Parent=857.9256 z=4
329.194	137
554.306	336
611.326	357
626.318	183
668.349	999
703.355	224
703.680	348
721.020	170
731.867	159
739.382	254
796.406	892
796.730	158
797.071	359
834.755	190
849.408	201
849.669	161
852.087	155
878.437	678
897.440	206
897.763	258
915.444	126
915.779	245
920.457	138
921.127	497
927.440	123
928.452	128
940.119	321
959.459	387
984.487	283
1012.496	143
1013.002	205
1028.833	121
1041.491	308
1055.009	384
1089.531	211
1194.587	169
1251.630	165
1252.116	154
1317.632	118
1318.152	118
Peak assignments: 329.194 is y3; 554.306 is y5; 611.326 is y6; 626.318 is y13++; 668.349 is y7; 703.355 is y15++; 731.867 is y16++; 739.382 is y8; 796.406 is y9; 796.730 is b25+++; 797.071 is b25+++ isotope; 834.755 is b26+++; 878.437 is b27+++; 897.440 is b28+++; 927.440 is y10; 928.452 is y10 isotope; 940.119 is b30+++; 1012.496 is b21++; 1013.002 is b21++ isotope; 1041.491 is y11; 1089.531 is b23++; 1251.630 is y13
Best candidate: GLEMRGPGPSSRGPMTGGIQGPGPINMGAGGPQGPR
Chance of being right: 0.90
Not ruled out: n/a
PTMs: none
Intensity explained: 63%
Protein match: Cleavage stimulation factor subunit 2 tau variant (Cstf2t, Q8C7E9)
Organism: Mus musculus
Precursor neutral mass: 3427.673 Da
Order not fixed by the main ion series: G1-Q20, P22-G23, P24-I25, P32-Q33, G34-R36

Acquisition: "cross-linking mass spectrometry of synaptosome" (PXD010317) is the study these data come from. The material is from Mus musculus. Synaptosomes/microsomes isolated by sucrose-gradient centrifugation, cross-linked with 1 mM DSSO, reduced, alkylated, Lys-C/trypsin digested, SCX fractionated; C18 reversed-phase LC on Orbitrap with CID-MS2-MS3-ETD-MS2 acquisition. Experimental condition: run type: fraction series; strain: C57BL/6; material: cerebellum; extract: synaptosome fraction; treatment: DSSO cross-linking; fraction: SCX fraction 17. Proteolysis: trypsin. Peptides were fragmented with CID and the spectra were recorded on LTQ Orbitrap Elite.